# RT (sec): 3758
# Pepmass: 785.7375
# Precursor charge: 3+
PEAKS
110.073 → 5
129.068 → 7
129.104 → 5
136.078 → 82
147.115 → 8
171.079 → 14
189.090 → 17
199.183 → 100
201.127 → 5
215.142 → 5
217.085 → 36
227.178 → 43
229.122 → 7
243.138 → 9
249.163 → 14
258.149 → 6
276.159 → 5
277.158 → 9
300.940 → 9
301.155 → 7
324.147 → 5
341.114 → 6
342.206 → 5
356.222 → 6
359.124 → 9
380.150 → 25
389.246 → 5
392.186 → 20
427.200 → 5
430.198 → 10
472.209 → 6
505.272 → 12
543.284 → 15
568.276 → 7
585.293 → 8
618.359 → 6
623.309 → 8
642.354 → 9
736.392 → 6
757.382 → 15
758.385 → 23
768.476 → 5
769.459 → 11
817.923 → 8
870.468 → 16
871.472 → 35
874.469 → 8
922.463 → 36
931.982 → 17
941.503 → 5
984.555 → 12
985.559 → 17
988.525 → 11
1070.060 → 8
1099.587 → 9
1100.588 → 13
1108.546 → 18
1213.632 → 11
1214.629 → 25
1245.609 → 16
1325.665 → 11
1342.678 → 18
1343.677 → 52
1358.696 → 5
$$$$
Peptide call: TDYLDLYLIHWPSEGYLEK, probability 0.99
Precursor error: +18.5 ppm
Matched intensity: 38%
Bonds covered: 13 of 18
Neutral mass: 2354.191 Da
Order not shown by the fragments: T1-D2, P12-Y16
Peak identities: {"Imm-Y": 136.078, "b2": 217.085, "y8": 922.463, "b3": 380.150, "DYL internal": 392.186, "y9": 1108.546, "a2": 189.090, "y15^2": 931.982, "y10": 1245.609, "YLDL internal": 505.272, "y16^2": 988.525, "y1": 147.115, "y13^2": 817.923, "y17^2": 1070.060, "y10^2": 623.309, "y14^2": 874.469, "y2-18": 258.149, "y12^2": 736.392, "y2": 276.159, "Imm-H": 110.073, "y1-18": 129.104, "y3": 389.246, "y11": 1358.696, "LDL internal": 342.206}

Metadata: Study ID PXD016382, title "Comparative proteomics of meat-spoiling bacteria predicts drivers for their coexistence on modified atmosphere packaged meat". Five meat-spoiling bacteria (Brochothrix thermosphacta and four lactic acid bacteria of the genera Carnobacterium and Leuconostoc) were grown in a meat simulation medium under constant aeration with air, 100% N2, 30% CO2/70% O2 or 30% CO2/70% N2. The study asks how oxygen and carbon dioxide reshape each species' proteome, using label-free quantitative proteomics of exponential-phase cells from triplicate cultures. Conditions of this sample: material: bacterial cells; medium: meat simulation medium; time: exponential growth phase. For digestion, trypsin was used. Fragmentation by HCD; spectra measured on Q Exactive HF-X.